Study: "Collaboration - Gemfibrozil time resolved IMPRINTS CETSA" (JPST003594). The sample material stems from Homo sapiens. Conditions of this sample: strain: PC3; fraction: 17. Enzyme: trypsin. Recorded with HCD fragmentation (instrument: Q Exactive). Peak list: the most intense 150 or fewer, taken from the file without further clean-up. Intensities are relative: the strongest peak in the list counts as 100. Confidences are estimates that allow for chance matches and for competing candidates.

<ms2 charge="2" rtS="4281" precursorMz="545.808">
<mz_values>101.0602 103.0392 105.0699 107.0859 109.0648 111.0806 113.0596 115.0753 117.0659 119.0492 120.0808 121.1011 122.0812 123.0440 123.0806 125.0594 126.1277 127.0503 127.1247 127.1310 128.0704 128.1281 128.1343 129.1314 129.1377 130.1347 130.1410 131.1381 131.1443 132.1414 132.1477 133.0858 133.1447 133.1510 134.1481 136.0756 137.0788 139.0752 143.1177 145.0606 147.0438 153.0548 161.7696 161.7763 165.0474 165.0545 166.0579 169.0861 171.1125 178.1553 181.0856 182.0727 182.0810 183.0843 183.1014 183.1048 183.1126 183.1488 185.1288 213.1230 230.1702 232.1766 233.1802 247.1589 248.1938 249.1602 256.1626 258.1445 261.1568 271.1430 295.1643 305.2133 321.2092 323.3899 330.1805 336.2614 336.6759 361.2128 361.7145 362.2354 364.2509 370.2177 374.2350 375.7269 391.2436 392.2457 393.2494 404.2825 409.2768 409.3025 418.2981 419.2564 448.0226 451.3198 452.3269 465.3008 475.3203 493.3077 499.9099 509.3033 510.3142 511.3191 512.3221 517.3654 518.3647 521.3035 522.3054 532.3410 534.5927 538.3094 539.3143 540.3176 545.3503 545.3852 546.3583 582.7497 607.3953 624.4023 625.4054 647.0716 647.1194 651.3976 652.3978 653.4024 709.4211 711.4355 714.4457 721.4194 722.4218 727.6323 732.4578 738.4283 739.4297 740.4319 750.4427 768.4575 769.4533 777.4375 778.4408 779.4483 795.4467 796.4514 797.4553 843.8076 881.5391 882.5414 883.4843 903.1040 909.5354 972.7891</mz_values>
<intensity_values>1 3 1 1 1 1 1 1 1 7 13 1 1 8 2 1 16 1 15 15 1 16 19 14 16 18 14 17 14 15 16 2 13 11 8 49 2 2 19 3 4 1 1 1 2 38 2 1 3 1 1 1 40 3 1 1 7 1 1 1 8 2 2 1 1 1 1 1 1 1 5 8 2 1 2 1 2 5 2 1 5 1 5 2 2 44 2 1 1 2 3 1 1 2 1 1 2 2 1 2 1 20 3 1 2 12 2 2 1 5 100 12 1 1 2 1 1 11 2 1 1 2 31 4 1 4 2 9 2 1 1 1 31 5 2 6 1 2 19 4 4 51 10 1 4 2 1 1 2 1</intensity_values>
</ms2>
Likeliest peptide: [TMTpro]-SFLSGLY
How sure: 98%
Also possible: none
Formula: C46[13C]7H80N8[15N]2O14
Calculated mass: 1089.6031 Da
Matched intensity: 79%
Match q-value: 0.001
Cleavage: one end was not made by the enzyme
Ion assignments:
y1: 182.0810
y2: 295.1643
b1: 392.2457
b2: 539.3143
b3: 652.3978
b4: 739.4297
b5: 796.4514
b6: 909.5354
b2-H2O: 521.3035
b4-H2O: 721.4194
b5-H2O: 778.4408
a1: 364.2509
a2: 511.3191
a3: 624.4023
a4: 711.4355
a5: 768.4575
a6: 881.5391
int. SG-CO: 117.0659
int. SG-H2O: 127.0503
int. GL-CO: 143.1177
int. SG: 145.0606
int. GL: 171.1125
int. LSG: 258.1445
int. FL: 261.1568
Imm-F: 120.0808
Imm-Y: 136.0756
tag ion: 305.2133
reporter ion: 126.1277
reporter ion: 127.1247
reporter ion: 127.1310
reporter ion: 128.1281
reporter ion: 128.1343
reporter ion: 129.1314
reporter ion: 129.1377
reporter ion: 130.1347
reporter ion: 130.1410
reporter ion: 131.1381
reporter ion: 131.1443
reporter ion: 132.1414
reporter ion: 132.1477
reporter ion: 133.1447
reporter ion: 133.1510
reporter ion: 134.1481
Imm-Y iso1: 137.0788
y1 iso1: 183.0843
b1 iso1: 393.2494
a2 iso1: 512.3221
b2-H2O iso1: 522.3054
b2 iso1: 540.3176
a3 iso1: 625.4054
b3 iso1: 653.4024
b4-H2O iso1: 722.4218
b4 iso1: 740.4319
b5-H2O iso1: 779.4483
b5 iso1: 797.4553
a6 iso1: 882.5414